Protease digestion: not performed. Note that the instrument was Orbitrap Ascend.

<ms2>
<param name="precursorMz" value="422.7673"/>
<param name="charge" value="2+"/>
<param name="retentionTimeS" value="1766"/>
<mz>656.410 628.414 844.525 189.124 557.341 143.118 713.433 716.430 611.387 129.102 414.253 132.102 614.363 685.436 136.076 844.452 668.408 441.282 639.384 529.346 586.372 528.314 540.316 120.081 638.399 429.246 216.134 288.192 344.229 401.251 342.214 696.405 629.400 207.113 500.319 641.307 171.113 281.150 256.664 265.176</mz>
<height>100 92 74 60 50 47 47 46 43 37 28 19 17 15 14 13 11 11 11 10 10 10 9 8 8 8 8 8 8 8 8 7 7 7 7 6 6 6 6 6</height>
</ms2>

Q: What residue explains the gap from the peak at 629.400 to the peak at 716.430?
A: The separation is 87.030, consistent with serine (S) at residue mass 87.032.

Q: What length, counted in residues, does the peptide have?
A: 9 residues.

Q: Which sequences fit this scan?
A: KSKGGVVGI
Posterior probability: 0.99

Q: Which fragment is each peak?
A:
y1	132.102
y2-H2O	171.113
y2	189.124
b2	216.134
y3	288.192
int(KGGV)	342.214
b3	344.229
b4	401.251
precursor-NH3^2	414.253
a6	529.346
b6-NH3	540.316
b6	557.341
a7	628.414
y7	629.400
b7-H2O	638.399
b7-NH3	639.384
b7	656.410
a8	685.436
b8-NH3	696.405
b8	713.433
y8	716.430
precursor	844.525

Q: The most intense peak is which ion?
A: The peak at m/z 656.410 comes from b7, that is, the first 7 residues (KSKGGVV), charge 1+.